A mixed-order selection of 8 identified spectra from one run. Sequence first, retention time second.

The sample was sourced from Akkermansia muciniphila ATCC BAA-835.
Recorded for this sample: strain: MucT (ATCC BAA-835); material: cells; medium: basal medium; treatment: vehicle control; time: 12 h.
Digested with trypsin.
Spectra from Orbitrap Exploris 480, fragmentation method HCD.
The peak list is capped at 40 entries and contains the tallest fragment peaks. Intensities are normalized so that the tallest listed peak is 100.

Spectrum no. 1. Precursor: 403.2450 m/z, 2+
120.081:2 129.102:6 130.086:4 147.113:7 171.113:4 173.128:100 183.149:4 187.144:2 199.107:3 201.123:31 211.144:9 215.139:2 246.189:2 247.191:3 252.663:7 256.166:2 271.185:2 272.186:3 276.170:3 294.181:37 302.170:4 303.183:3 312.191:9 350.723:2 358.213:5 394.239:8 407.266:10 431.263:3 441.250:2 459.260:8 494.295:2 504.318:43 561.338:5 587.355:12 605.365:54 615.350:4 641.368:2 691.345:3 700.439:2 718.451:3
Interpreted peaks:
- 147.11: y1
- 294.18: y2
- 407.27: y3
- 504.32: y4
- 252.66: y4++
- 605.37: y5
- 303.18: y5++
- 718.45: y6
- 201.12: b2
- 302.17: b3
- 129.10: y1-H2O
- 130.09: y1-NH3
- 276.17: y2-H2O
- 587.36: y5-H2O
- 700.44: y6-H2O
- 350.72: y6-H2O++
- 494.30: b5-H2O
- 641.37: b6-H2O
- 173.13: a2
- 394.24: precursor-H2O++
- 171.11: internal TP-CO
- 183.15: internal PL-CO
- 187.14: internal LT-CO
- 199.11: internal TP
- 211.14: internal PL
- 215.14: internal LT
- 312.19: internal LTP
- 358.21: internal PLF
- 459.26: internal TPLF
- 120.08: imm F
Sequence: SLTPLFK
Probability correct: 99%
RT: 27.8 min

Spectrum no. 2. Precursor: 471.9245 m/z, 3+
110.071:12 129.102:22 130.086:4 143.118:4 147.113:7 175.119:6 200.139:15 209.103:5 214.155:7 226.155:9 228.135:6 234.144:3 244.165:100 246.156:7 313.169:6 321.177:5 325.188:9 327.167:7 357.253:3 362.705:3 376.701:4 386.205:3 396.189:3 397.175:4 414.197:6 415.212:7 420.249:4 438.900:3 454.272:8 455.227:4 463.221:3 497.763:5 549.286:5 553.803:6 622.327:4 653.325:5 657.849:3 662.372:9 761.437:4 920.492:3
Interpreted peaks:
- 147.11: y1
- 234.14: y2
- 321.18: y3
- 420.25: y4
- 549.29: y5
- 662.37: y6
- 761.44: y7
- 553.80: y10++
- 622.33: y11++
- 657.85: y12++
- 438.90: y12+++
- 653.33: b6
- 327.17: b6++
- 376.70: b7++
- 497.76: b9++
- 129.10: y1-H2O
- 130.09: y1-NH3
- 143.12: a2
- 110.07: imm H
Sequence: VAHHAHVIEVSSK
Probability correct: 99%
RT: 7.6 min

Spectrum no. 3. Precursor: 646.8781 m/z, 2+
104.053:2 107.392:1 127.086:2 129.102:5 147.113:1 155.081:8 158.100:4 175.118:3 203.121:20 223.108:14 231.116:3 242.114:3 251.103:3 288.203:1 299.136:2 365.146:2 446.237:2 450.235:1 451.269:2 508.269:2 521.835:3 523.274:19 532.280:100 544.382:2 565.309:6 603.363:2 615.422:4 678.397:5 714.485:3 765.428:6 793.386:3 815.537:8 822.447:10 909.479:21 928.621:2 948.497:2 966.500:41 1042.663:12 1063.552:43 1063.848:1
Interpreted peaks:
- 147.11: y1
- 544.38: y5
- 615.42: y6
- 714.49: y7
- 815.54: y8
- 928.62: y9
- 1042.66: y11
- 521.84: y11++
- 603.36: y12++
- 251.10: b2
- 365.15: b4
- 129.10: y1-H2O
- 223.11: a2
Sequence: SYGGLTVAGVLKK
Probability correct: 90%
Probable second peptide in the scan: MVPGSGSINYLR (2+), giving y1 175.12, b2 231.12, y2 288.20, y3 451.27, y4 565.31, y5 678.40, y6 765.43, y7 822.45, y8 909.48, y9 966.50, y10 1063.55
RT: 26.2 min

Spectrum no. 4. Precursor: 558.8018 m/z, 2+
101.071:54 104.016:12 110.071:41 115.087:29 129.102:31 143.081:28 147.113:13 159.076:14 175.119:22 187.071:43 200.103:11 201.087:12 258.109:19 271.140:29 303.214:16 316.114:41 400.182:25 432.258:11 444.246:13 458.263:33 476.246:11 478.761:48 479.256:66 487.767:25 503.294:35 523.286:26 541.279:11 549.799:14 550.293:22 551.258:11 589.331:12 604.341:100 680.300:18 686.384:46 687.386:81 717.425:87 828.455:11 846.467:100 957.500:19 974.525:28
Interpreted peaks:
- 147.11: y1
- 303.21: y2
- 432.26: y3
- 503.29: y4
- 604.34: y5
- 717.43: y6
- 846.47: y7
- 974.53: y8
- 487.77: y8++
- 523.29: y9++
- 143.08: b2
- 271.14: b3
- 400.18: b4
- 129.10: y1-H2O
- 828.46: y7-H2O
- 957.50: y8-NH3
- 478.76: y8-H2O++
- 479.26: y8-NH3++
- 115.09: a2
- 549.80: precursor-H2O++
- 550.29: precursor-NH3++
- 200.10: internal AQ
- 201.09: internal AE
- 258.11: internal QE
- 101.07: imm Q
Sequence: AAQELTAERK
Probability correct: 90%
RT: 8.1 min

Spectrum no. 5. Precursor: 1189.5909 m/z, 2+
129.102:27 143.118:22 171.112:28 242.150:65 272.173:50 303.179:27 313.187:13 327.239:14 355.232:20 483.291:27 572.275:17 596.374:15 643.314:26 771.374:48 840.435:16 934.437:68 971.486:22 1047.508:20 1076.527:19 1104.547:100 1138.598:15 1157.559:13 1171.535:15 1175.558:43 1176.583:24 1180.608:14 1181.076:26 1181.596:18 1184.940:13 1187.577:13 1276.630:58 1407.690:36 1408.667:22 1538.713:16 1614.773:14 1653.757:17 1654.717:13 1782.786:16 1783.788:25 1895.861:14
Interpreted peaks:
- 272.17: y2
- 572.28: y5
- 643.31: y6
- 771.37: y8
- 934.44: y9
- 1047.51: y10
- 1104.55: y11
- 1175.56: y12
- 1276.63: y13
- 1407.69: y14
- 1538.71: y15
- 1653.76: y16
- 1782.79: y17
- 1895.86: y18
- 171.11: b2
- 242.15: b3
- 355.23: b4
- 483.29: b5
- 596.37: b6
- 840.44: b8
- 971.49: b9
- 1157.56: y12-H2O
- 143.12: a2
- 327.24: a4
- 1181.08: precursor-NH3++
- 313.19: internal ALQ
- 1783.79: y17 isotope
Sequence: AVALQIEDMMTAGIYGAANGEPR
Probability correct: 90%
RT: 46.4 min

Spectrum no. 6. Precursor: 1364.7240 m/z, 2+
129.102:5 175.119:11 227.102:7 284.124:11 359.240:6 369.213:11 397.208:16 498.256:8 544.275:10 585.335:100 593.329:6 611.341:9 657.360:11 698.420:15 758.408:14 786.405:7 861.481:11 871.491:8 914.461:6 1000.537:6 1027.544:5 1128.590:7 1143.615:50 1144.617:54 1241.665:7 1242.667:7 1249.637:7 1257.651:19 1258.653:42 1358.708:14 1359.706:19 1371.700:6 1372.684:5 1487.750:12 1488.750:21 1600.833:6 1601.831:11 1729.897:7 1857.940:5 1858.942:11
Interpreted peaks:
- 175.12: y1
- 359.24: y3
- 585.34: y5
- 698.42: y6
- 861.48: y7
- 1143.62: y10
- 1257.65: y11
- 1358.71: y12
- 1487.75: y13
- 1600.83: y14
- 1857.94: y16
- 498.26: b5
- 611.34: b6
- 758.41: b7
- 871.49: b8
- 1000.54: b9
- 1128.59: b10
- 593.33: b6-H2O
- 227.10: internal PE
- 284.12: internal PEG
- 397.21: internal PEGI
- 544.28: internal PEGIF
- 657.36: internal PEGIFI
- 1144.62: y10 isotope
- 1359.71: y12 isotope
- 1488.75: y13 isotope
- 1601.83: y14 isotope
Sequence: ITPEGIFIEQLETNPGQYIPEALR
Probability correct: 90%
RT: 55.4 min

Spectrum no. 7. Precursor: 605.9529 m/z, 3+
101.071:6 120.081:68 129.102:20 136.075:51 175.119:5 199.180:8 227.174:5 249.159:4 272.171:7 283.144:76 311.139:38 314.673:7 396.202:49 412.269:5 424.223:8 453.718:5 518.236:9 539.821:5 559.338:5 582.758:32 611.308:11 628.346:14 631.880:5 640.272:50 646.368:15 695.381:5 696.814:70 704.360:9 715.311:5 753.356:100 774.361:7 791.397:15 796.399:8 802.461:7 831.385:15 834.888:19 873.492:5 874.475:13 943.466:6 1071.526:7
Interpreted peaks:
- 175.12: y1
- 272.17: y2
- 314.67: y5++
- 791.40: y6
- 396.20: y6++
- 453.72: y7++
- 518.24: y8++
- 582.76: y9++
- 640.27: y10++
- 696.81: y11++
- 753.36: y12++
- 834.89: y13++
- 311.14: b2
- 424.22: b3
- 611.31: y5-NH3
- 283.14: a2
- 199.18: internal LL-CO
- 227.17: internal LL
- 120.08: imm F
- 136.08: imm Y
Sequence: FYLLDEEDYPCRPR
Probability correct: 99%
Probable second peptide in the scan: RAAIFSVGAFGDKWYK (3+), giving b4 412.27, b5 559.34, b6 646.37, y6 796.40, b8 802.46, b9 873.49, y7 943.47, y9 1071.53
RT: 32.2 min

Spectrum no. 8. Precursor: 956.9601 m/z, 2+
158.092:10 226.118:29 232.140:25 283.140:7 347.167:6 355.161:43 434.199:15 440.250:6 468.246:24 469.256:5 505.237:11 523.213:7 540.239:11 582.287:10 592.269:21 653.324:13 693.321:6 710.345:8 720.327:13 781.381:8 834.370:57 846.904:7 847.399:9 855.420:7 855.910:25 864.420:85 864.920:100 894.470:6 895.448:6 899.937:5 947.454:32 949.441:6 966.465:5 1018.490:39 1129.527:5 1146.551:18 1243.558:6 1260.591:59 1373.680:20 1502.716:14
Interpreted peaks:
- 232.14: y2
- 347.17: y3
- 434.20: y4
- 505.24: y5
- 592.27: y6
- 720.33: y7
- 834.37: y8
- 947.45: y9
- 1018.49: y10
- 1146.55: y11
- 1260.59: y12
- 1373.68: y13
- 1502.72: y14
- 864.42: y16++
- 899.94: y17++
- 283.14: b3
- 540.24: b5
- 653.32: b6
- 966.47: b9
- 1129.53: y11-NH3
- 1243.56: y12-NH3
- 855.42: y16-H2O++
- 855.91: y16-NH3++
- 523.21: b5-NH3
- 949.44: b9-NH3
- 158.09: a2
- 226.12: internal PQ
- 355.16: internal PQE
- 468.25: internal PQEI
- 582.29: internal PQEIN
- 710.35: internal PQEINQ
- 864.92: y16++ isotope
Sequence: NAPQEINQAINQSASDGR
Probability correct: 99%
RT: 23.1 min